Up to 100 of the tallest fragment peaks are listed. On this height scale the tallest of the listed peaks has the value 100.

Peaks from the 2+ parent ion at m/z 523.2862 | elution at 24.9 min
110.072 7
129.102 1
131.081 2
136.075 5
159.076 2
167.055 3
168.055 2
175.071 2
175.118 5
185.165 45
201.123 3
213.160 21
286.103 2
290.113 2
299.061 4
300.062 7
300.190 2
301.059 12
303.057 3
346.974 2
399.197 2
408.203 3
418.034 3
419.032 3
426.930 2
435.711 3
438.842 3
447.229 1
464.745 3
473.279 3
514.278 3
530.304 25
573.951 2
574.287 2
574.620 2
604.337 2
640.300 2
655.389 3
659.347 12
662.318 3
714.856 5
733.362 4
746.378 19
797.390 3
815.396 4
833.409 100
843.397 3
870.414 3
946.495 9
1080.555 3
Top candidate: VLSSEGGQLR (confident)
Mods: none; Calculated monoisotopic mass: 1044.5564 Da; Explained intensity: 71%; Source protein: DNA polymerase subunit gamma-1 (POLG, P54098); Residues: 61-70; Organism: Homo sapiens; Observed mass: 1044.558 Da
Assignments: int. SS 175.071, y1 175.118, a2 185.165, int. LS 201.123, b2 213.160, b3 300.190, y8-H2O 2+ 408.203, y9-H2O 2+ 464.745, y4 473.279, precursor-H2O 2+ 514.278, y5 530.304, y6 659.347, y7 746.378, y8-H2O 815.396, y8 833.409, y9 946.495

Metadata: Source organism: Homo sapiens. The spectra were recorded with HCD fragmentation.